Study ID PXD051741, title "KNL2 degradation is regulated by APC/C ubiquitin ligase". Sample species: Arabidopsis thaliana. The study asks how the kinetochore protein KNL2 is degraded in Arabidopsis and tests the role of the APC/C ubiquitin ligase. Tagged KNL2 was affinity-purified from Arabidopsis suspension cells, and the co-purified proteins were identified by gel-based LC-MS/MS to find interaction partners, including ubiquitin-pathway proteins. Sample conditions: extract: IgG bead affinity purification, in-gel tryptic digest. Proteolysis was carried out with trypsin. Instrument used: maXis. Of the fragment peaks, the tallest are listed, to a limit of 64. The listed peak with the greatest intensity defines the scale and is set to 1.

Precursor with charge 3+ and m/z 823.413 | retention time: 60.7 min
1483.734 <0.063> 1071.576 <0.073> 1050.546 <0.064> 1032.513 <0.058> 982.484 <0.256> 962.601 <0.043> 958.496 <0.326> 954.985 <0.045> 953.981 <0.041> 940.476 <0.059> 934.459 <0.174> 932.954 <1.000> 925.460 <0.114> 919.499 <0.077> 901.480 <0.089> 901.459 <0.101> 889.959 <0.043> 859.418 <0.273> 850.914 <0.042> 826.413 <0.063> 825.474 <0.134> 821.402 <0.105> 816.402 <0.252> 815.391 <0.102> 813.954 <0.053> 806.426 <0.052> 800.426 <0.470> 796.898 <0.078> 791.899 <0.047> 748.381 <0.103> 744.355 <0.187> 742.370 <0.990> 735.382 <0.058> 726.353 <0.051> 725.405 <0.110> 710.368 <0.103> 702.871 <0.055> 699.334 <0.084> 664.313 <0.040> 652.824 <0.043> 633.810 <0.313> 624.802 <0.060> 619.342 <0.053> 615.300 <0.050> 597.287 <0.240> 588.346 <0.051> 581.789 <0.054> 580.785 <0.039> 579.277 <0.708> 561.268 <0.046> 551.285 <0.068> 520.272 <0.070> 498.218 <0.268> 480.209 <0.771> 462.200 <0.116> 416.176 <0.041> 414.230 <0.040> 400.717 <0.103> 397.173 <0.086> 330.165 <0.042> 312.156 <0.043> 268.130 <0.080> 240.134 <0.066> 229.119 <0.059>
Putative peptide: NVVHQLDLMTDMLGTPSAEAIGR
Confidence in the match: 90%
Molecular formula: C104H174N30O35S2
Calculated mass: 2467.2199 Da
Share of listed intensity explained: 18%
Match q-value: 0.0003
Observed mass: 2467.217 Da
Order not fixed by the main ion series: N1-D7, T10-D11, P16-R23
Fragment ions: 800.426 y8; 958.496 y10; 633.810 b11++; 400.717 y8++; 901.480 y9; 699.334 b12++; 919.499 b8; 1071.576 y11; 1050.546 b9; 624.802 b11-H2O++; 940.476 y10-H2O; 806.426 b7